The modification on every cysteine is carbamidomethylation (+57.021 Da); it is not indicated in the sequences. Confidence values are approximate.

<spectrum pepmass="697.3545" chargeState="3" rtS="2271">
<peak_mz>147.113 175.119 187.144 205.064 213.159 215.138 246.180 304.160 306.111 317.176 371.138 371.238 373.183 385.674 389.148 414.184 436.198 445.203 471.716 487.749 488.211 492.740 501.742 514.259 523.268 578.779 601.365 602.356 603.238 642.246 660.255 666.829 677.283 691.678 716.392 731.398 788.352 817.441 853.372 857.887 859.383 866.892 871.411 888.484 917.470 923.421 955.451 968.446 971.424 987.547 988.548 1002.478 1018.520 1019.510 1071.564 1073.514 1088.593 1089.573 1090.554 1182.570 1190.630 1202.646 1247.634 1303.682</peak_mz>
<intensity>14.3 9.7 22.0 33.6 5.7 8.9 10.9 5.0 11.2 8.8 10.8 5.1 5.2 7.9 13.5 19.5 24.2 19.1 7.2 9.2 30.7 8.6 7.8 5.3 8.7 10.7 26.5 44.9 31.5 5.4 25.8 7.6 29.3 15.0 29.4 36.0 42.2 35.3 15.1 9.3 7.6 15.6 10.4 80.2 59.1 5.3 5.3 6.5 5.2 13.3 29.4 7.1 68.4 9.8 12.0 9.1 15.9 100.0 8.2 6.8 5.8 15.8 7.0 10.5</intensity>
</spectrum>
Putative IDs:
1. RTDDNGKTIATWEGGEIVK (prob. 0.99)
PTMs: none; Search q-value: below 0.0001; Organism: Sordaria macrospora; Observed mass: 2089.042 Da; Stretches of unproven order: R1-D3, N5-G6, G14-I17
Ion assignments: 147.113 y1 | 246.180 y2 | 602.356 y6 | 731.398 y7 | 917.470 y8 | 1018.520 y9 | 1089.573 y10 | 1202.646 y11 | 1303.682 y12 | 716.392 y13++ | 373.183 b3 | 488.211 b4 | 1071.564 y10-H2O | 642.246 b6-NH3 | 385.674 b7-NH3++ | 436.198 b8-NH3++ | 492.740 b9-NH3++ | 578.779 b11-NH3++ | 857.887 b16-NH3++ | 691.678 precursor-NH3+++ | 187.144 int. TI-CO | 213.159 int. IV | 215.138 int. TI

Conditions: Sample origin: Sordaria macrospora. The sample: strain: R19027 (wild type); genotype: wild type; genome: PRJNA391581; material: mycelium; time: 7 days; medium: BMM liquid medium; method: trypsin digestion, pH 8. Enzyme used for proteolysis: trypsin.